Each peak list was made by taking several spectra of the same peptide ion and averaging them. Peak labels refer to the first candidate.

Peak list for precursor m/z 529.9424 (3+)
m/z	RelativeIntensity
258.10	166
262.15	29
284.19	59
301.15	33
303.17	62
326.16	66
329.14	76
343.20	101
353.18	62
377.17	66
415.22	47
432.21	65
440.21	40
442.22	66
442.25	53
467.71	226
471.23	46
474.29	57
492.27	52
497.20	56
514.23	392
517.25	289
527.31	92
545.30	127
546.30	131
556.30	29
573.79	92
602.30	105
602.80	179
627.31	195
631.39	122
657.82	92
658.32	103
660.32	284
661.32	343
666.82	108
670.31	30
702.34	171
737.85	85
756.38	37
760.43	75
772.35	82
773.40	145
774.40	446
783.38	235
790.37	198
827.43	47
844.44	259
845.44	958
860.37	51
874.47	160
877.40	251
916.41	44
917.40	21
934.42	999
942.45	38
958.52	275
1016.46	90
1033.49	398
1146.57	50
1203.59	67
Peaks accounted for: internal AEG (258.10), y2 (262.15), internal AAEG (329.14), y3 (377.17), b5 (442.22), y8^2 (467.71), y4-NH3 (497.20), y4 (514.23), y9^2 (517.25), y10^2 (573.79), y11^2 (602.30), y5 (627.31), y12-H2O^2 (657.82), y12-H2O^2+i (658.32), y12^2 (666.82), y13^2 (702.34), y14^2 (737.85), y6-H2O (772.35), y6 (790.37), y7-NH3 (860.37), y7 (877.40), y8-H2O (916.41), y8-NH3 (917.40), y8 (934.42), y9-NH3 (1016.46), y9 (1033.49), y10 (1146.57), y11 (1203.59)
Matches:
- LAAEGLVGSYIHDSR | 0.99
Modified residues: none; Theoretical neutral mass: 1586.8053 Da; Bond coverage: 13 of 14

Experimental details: The sample comes from Zea mays. The peptide ions were fragmented by CID.